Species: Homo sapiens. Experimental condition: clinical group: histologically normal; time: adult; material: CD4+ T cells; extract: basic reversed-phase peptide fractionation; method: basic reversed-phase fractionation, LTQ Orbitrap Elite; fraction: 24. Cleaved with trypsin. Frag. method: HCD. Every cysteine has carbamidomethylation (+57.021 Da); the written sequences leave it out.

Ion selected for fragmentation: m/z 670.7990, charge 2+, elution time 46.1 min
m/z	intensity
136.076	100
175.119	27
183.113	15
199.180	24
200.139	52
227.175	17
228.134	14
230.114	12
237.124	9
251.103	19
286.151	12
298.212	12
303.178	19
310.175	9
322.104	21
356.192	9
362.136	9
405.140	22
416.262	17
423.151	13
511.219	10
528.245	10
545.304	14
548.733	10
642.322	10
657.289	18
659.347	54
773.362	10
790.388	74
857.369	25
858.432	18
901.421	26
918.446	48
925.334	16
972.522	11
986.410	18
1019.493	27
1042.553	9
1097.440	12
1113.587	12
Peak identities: 136.076 [Imm-Y]; 175.119 [y1+]; 230.114 [int(TQ)]; 286.151 [y2-NH3+]; 303.178 [y2+]; 322.104 [b2+]; 405.140 [b3-H2O+]; 416.262 [y3+]; 423.151 [b3+]; 545.304 [y4+]; 642.322 [y5-NH3+]; 659.347 [y5+]; 773.362 [y6-NH3+]; 790.388 [y6+]; 901.421 [y7-NH3+]; 918.446 [y7+]; 925.334 [b7+]; 1019.493 [y8+]
Best candidate: (carb)-DYTQMNELQR [0.99]
Modifications: carbamylation on the N-terminus | Elemental formula: C54H85N17O21S | Calculated mass: 1339.5827 Da | Cleavages seen: 8 of 9 | Neutral mass: 1339.583 Da | Stretches of unproven order: D1-Y2